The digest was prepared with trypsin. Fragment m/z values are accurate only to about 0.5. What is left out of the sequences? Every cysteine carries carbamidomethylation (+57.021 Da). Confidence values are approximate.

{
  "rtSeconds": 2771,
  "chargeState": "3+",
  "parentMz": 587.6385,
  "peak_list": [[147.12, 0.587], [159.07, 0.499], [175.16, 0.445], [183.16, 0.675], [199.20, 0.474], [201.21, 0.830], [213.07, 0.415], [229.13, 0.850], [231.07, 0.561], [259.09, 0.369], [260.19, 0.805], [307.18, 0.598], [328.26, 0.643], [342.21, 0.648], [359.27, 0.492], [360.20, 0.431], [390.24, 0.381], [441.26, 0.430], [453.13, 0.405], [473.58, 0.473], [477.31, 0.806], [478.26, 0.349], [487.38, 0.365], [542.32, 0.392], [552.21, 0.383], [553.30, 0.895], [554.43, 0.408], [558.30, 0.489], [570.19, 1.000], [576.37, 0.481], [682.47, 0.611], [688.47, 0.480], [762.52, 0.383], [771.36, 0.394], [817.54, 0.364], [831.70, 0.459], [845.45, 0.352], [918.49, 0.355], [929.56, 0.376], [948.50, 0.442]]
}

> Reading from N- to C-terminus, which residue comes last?
Lysine (K)

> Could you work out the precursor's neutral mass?
It is 1759.894 Da, since (m/z − 1.00728) × 3 gives that value.

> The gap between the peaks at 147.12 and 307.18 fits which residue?
Here the gap is 160.06, a match for cysteine (C) with carbamidomethylation with its residue mass of 160.03.

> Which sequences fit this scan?
VDDNKKLGEWVGLCK (99%)

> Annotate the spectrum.
- y(1)+, 147.12
- imm W, 159.07
- y(2)+, 307.18
- y(4)+, 477.31
- y(4)+ isotope, 478.26
- y(5)-H2O+, 558.30
- y(5)+, 576.37
- y(6)+, 762.52
- y(14)++, 831.70
- y(8)+, 948.50

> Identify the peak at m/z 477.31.
The peak at m/z 477.31 belongs to y(4)+, i.e. the last 4 residues (GLCK), charge 1+.

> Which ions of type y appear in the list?
y1, y2, y4, y5, y6, y8 and y14.